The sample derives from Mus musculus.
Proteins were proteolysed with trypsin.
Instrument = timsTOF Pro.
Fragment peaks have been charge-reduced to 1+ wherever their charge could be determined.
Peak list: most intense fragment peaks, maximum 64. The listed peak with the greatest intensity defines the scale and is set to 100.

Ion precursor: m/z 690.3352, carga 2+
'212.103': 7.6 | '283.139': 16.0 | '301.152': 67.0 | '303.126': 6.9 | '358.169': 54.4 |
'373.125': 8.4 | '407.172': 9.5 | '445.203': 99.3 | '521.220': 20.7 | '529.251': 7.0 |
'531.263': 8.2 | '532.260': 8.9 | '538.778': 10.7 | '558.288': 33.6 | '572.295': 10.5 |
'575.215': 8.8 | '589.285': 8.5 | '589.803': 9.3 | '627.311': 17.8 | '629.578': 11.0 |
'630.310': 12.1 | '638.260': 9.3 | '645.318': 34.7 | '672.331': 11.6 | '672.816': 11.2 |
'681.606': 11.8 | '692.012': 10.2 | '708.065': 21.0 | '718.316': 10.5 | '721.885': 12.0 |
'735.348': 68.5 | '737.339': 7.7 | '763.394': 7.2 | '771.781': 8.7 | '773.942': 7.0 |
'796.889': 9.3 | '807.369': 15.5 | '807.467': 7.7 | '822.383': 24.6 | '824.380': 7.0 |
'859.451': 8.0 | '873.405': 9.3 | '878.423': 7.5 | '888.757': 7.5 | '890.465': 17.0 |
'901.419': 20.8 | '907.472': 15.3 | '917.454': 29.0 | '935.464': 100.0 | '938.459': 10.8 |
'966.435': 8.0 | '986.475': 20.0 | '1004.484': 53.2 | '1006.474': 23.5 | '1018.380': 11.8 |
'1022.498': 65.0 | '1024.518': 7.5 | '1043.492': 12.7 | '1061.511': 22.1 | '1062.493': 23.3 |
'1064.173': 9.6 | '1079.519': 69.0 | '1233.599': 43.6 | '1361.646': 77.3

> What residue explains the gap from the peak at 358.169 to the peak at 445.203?
The gap comes to 87.034. The residue that fits is serine (S), residue mass 87.032.

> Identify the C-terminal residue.
Q (glutamine).

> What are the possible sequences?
{"QFMNK(+86.04)SLSGPGQ": "90%"}

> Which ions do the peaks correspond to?
int. GPG 212.10
y(3)-H2O 283.14
y(3) 301.15
y(4) 358.17
b(3) 407.17
y(5) 445.20
b(4) 521.22
b(9)-H2O++ 531.26
y(6) 558.29
y(7)-H2O 627.31
y(7) 645.32
b(5)-NH3 718.32
b(5) 735.35
b(6) 822.38
y(8) 859.45
a(7) 907.47
b(7)-H2O 917.45
b(7) 935.46
b(8)-H2O 1004.48
b(8) 1022.50
b(9)-H2O 1061.51
b(9)-NH3 1062.49
b(9) 1079.52
b(11) 1233.60

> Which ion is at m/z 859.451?
m/z 859.451 = y(8); the last 8 residues (KSLSGPGQ), charge 1+.

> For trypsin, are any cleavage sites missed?
Zero.